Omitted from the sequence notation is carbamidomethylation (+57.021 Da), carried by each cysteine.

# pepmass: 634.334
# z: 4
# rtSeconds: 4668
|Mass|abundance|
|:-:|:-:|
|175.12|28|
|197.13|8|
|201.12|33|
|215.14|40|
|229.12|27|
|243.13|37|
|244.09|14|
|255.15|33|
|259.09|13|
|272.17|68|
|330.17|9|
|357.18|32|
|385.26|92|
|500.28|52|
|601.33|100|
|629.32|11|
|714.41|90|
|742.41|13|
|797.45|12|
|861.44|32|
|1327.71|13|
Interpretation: IEFEKLDQITVEEVM[Oxidation]LTDIPR
Estimated confidence: strong, 90%
Runners-up: nothing close
Calculated monoisotopic mass: 2533.2986 Da
Matched intensity: 97%
Bond coverage: 8 of 20
Protein match: Cyclic di-AMP receptor B (darB, O31698)
Residues: 76-96
Taxon: Bacillus subtilis
Neutral mass: 2533.307 Da
Residues whose order the peaks leave open: I1-E2, F3-V14
Peaks accounted for:
m/z 175.12: y1
m/z 272.17: y2
m/z 385.26: y3
m/z 500.28: y4
m/z 601.33: y5
m/z 714.41: y6
m/z 861.44: y7
m/z 243.13: b2
m/z 255.15: y2-NH3
m/z 797.45: y7-CH4SO
m/z 629.32: b5-H2O
m/z 742.41: b6-H2O
m/z 215.14: a2
m/z 201.12: internal-TV
m/z 229.12: internal-LD
m/z 244.09: internal-DQ
m/z 259.09: internal-EE
m/z 330.17: internal-TVE
m/z 357.18: internal-LDQ

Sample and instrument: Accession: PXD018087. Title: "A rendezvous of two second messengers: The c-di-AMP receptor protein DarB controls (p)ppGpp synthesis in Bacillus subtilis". The sample comes from Bacillus subtilis subsp. subtilis str. 168. Conditions of this sample: strain: 168; material: affinity pull-down eluate; extract: SDS-PAGE gel band, in-gel trypsin digest. Proteolysis was carried out with trypsin. Fragmentation technique: HCD.